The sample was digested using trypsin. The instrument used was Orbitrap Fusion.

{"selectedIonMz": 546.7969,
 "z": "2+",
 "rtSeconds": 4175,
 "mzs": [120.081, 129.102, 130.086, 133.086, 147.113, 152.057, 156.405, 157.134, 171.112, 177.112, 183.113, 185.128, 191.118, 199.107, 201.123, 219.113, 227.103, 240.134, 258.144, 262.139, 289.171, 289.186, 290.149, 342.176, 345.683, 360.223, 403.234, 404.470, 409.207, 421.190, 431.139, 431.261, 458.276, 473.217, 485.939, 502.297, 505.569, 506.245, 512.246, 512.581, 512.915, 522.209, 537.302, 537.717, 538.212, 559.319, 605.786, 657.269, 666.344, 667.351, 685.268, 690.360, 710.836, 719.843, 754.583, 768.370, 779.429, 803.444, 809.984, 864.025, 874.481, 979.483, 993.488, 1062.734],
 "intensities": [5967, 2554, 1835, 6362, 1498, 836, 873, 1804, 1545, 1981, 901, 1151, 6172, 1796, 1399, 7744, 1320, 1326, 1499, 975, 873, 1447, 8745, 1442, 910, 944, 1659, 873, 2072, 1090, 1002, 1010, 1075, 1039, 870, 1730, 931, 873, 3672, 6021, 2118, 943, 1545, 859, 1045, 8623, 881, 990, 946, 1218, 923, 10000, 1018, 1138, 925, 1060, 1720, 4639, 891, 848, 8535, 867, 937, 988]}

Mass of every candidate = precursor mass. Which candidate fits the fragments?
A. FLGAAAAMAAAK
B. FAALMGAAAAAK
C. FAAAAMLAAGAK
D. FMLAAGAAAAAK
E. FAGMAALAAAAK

B
b and y ions with a match: 3 for A, 13 for B, 5 for C, 6 for D and 6 for E.

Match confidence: secure, 99%
Fragment annotation: y8 690.360, b3 290.149, y7 559.319, y10 874.481, b2 219.113, a2 191.118, imm(F) 120.081, y9 803.444, y1-H2O 129.102, y1-NH3 130.086, internal AL-CO 157.134, y6 502.297, b4 403.234, y1 147.113, y3 289.186, y2-NH3 201.123, internal AL 185.128, y5 431.261, y4 360.223, y8²⁺ 345.683